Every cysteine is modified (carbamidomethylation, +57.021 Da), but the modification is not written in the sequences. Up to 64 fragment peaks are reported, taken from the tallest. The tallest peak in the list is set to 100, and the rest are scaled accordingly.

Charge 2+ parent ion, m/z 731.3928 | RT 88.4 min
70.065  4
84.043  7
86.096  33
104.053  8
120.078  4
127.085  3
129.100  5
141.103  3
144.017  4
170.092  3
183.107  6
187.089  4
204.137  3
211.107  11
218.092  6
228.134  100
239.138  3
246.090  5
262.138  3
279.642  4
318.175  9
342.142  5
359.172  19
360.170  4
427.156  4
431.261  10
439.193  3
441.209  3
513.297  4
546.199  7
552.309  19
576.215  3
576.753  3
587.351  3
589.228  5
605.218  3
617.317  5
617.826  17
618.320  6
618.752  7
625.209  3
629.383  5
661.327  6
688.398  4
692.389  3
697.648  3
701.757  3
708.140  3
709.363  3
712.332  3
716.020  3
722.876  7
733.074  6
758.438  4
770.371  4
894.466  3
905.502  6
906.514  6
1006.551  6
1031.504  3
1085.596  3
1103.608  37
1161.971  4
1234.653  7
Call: INMPTFEVVLGNK
Chance of being right: 0.99
Next best: none in contention
PTMs: none
Elemental formula: C66H108N16O19S
Calculated monoisotopic mass: 1460.7697 Da
Mass error: +0.9 ppm
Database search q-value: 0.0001
Species: Haloferax mediterranei
Stretches of unproven order: I1-N2, E7-V9, G11-K13
Fragment assignments:
- immonium P, 70.065
- immonium E-H2O, 84.043
- immonium L/I, 86.096
- immonium M, 104.053
- immonium F, 120.078
- b2-NH3, 211.107
- b2, 228.134
- int NM, 246.090
- y3, 318.175
- b3-NH3, 342.142
- b3, 359.172
- y4, 431.261
- b4-NH3, 439.193
- y5-NH3, 513.297
- y10 2+, 552.309
- y11 2+, 617.826
- prec-NH3 2+, 722.876
- y7, 758.438
- y8, 905.502
- y9, 1006.551
- b9, 1031.504
- y10-H2O, 1085.596
- y10, 1103.608
- y11, 1234.653

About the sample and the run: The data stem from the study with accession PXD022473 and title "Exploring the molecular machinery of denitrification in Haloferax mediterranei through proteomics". Derived from Haloferax mediterranei ATCC 33500. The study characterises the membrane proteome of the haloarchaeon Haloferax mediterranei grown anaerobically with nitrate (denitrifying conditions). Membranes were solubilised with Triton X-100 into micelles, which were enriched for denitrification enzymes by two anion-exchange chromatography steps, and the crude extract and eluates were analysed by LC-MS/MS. enzyme=trypsin. The data were collected using CID fragmentation.